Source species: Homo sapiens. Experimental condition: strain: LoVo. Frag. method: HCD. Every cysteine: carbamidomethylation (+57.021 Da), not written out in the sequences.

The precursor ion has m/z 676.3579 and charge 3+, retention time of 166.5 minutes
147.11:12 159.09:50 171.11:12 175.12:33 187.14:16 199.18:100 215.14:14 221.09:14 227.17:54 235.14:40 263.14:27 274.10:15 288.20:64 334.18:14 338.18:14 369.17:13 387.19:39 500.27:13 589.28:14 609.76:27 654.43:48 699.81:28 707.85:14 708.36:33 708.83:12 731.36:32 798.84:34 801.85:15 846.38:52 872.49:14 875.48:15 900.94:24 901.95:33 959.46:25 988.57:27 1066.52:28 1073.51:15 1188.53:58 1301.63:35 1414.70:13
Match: LLGDTIILDNLDAANHYR - confident
Modified residues: none | Molecular formula: C89H143N25O29 | Share of listed intensity explained: 52% | Cleavages seen: 12 of 17 | Protein match: Structural maintenance of chromosomes flexible hinge domain-containing protein 1 (SMCHD1, A6NHR9) | Residues: 1830-1847 | Protein's organism: Homo sapiens | Neutral mass: 2026.052 Da
Labelled peaks:
147.11 12 unknown
159.09 50 unknown
171.11 12 int LG
175.12 33 y1
187.14 16 int TI-CO
199.18 100 a2
215.14 14 int TI
221.09 14 unknown
227.17 54 b2
235.14 40 unknown
263.14 27 unknown
274.10 15 int GDT
288.20 64 unknown
334.18 14 unknown
338.18 14 y2
369.17 13 unknown
387.19 39 int LGDT
500.27 13 b5
589.28 14 y4
609.76 27 unknown
654.43 48 unknown
699.81 28 unknown
707.85 14 y12^2
708.36 33 unknown
708.83 12 unknown
731.36 32 y6
798.84 34 unknown
801.85 15 unknown
846.38 52 y7
872.49 14 unknown
875.48 15 unknown
900.94 24 y16^2
901.95 33 unknown
959.46 25 y8
988.57 27 unknown
1066.52 28 unknown
1073.51 15 y9
1188.53 58 y10
1301.63 35 y11
1414.70 13 y12